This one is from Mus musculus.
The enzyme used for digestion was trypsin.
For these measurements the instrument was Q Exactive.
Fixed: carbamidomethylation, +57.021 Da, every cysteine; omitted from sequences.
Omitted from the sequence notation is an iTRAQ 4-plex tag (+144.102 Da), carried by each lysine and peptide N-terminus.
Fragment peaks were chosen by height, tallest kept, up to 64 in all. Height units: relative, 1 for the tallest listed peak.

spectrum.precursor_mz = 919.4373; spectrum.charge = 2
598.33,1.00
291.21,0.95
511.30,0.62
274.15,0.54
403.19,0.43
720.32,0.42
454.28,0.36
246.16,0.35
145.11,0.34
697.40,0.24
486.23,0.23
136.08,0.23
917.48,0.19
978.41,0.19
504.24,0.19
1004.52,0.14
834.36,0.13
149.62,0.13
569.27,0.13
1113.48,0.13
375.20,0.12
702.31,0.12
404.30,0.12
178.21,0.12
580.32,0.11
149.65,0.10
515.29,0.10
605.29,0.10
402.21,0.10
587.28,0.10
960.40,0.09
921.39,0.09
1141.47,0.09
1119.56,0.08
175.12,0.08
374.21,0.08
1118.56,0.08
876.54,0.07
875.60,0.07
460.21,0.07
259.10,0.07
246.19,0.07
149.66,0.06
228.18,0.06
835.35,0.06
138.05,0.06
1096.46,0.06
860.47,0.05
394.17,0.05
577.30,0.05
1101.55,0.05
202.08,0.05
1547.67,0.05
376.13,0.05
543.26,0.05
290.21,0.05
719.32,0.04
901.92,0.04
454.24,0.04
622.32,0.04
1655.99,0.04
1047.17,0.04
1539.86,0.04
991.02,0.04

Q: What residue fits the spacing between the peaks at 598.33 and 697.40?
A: The match is valine (V): gap 99.07, residue mass 99.07.

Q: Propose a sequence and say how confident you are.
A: EETTDNSGYVSGYK - high

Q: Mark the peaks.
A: imm. Y = 136.08; whole tag = 145.11; internal-NS = 202.08; a(1) = 246.16; internal-NSG = 259.10; b(1) = 274.15; y(1) = 291.21; a(2) = 375.20; b(2) = 403.19; y(2) = 454.28; b(3)-H2O = 486.23; b(3) = 504.24; y(3) = 511.30; a(4) = 577.30; y(4)-H2O = 580.32; b(4)-H2O = 587.28; y(4) = 598.33; b(4) = 605.29; y(5) = 697.40; b(5)-H2O = 702.31; b(5) = 720.32; b(6) = 834.36; y(6) = 860.47; y(7) = 917.48; b(7) = 921.39; b(8)-H2O = 960.40; b(8) = 978.41; y(8) = 1004.52; a(9) = 1113.48; y(9) = 1118.56; y(9) isotope = 1119.56; b(9) = 1141.47; b(13) = 1547.67

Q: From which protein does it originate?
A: Tubulin polymerization-promoting protein family member 2 (Tppp2, Q0P5Y3), residues 147 to 160.

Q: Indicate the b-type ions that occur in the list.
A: b1, b2, b3, b4, b5, b6, b7, b8, b9 and b13.

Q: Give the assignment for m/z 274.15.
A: m/z 274.15: b(1), the first residue (E), charge 1+.

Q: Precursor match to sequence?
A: The deviation from the calculated m/z of 919.4383 is -1.1 ppm.